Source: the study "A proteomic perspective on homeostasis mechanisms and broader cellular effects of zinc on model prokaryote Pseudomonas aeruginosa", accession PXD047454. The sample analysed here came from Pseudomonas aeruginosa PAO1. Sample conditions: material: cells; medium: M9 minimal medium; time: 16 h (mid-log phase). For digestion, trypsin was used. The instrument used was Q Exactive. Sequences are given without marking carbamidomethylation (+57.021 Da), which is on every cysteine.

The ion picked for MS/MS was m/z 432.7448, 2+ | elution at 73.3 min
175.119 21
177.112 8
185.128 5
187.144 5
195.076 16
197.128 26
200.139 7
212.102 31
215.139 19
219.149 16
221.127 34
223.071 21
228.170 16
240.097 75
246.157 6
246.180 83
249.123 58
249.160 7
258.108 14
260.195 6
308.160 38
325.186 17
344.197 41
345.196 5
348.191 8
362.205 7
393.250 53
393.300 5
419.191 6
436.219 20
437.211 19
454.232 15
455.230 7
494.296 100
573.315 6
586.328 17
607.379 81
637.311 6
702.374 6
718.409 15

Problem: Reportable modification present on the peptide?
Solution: No.

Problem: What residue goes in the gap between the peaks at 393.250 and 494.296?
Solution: Observed 101.046, residue mass 101.048, matched to threonine (T).

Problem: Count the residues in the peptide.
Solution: 7 residues in total.

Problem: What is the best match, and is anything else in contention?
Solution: EQITFVK
Chance of being right: 0.99
Close rivals: nothing close

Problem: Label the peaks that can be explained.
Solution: 187.144 [internal IT-CO] | 197.128 [internal IT-H2O] | 215.139 [internal IT] | 221.127 [internal TF-CO] | 228.170 [y2-H2O] | 240.097 [b2-H2O] | 246.180 [y2] | 249.123 [internal TF] | 258.108 [b2] | 344.197 [internal ITF-H2O] | 348.191 [internal TFV] | 362.205 [internal ITF] | 393.250 [y3] | 454.232 [b4-H2O] | 494.296 [y4] | 607.379 [y5] | 718.409 [y6-NH3]

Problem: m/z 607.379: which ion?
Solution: Assignment for m/z 607.379: y5, i.e. the last 5 residues (ITFVK), charge 1+.

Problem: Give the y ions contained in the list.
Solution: y2, y3, y4 and y5.

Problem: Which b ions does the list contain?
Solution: b2.

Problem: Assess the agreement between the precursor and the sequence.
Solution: The mass error is -0.3 ppm, as the calculated m/z is 432.7449.